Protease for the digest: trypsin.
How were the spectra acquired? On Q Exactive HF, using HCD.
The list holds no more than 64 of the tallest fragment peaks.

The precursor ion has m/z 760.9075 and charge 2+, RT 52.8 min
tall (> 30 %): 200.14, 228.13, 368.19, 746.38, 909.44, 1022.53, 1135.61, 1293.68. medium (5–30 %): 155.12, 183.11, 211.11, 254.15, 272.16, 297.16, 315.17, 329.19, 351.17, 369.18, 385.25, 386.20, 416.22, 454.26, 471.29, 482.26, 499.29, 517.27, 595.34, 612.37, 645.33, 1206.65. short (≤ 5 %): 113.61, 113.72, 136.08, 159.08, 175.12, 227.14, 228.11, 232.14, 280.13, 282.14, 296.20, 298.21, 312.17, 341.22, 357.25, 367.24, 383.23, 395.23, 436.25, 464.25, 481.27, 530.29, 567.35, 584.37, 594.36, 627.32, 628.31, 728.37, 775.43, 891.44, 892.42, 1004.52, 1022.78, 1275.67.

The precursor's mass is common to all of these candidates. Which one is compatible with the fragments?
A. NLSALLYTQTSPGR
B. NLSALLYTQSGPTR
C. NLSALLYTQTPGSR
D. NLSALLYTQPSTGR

Pick A, NLSALLYTQTSPGR. Counting the matched b and y ions gives 18 for A, 15 for B, 16 for C and 16 for D.

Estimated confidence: 0.99
Fragment annotation: 136.08 (imm Y); 159.08 (internal-SA); 175.12 (y1); 200.14 (a2); 211.11 (b2-NH3); 228.13 (b2); 232.14 (y2); 254.15 (internal-LSA-H2O); 272.16 (internal-LSA); 297.16 (b3-H2O); 298.21 (internal-ALL); 312.17 (y3-NH3); 315.17 (b3); 329.19 (y3); 368.19 (b4-H2O); 369.18 (b4-NH3); 385.25 (internal-LSAL); 386.20 (b4); 416.22 (y4); 471.29 (a5); 481.27 (b5-H2O); 482.26 (b5-NH3); 499.29 (b5); 517.27 (y5); 584.37 (a6); 594.36 (b6-H2O); 595.34 (b6-NH3); 612.37 (b6); 627.32 (y6-H2O); 628.31 (y6-NH3); 645.33 (y6); 728.37 (y7-H2O); 746.38 (y7); 775.43 (b7); 891.44 (y8-H2O); 892.42 (y8-NH3); 909.44 (y8); 1004.52 (y9-H2O); 1022.53 (y9); 1135.61 (y10); 1206.65 (y11); 1275.67 (y12-H2O); 1293.68 (y12)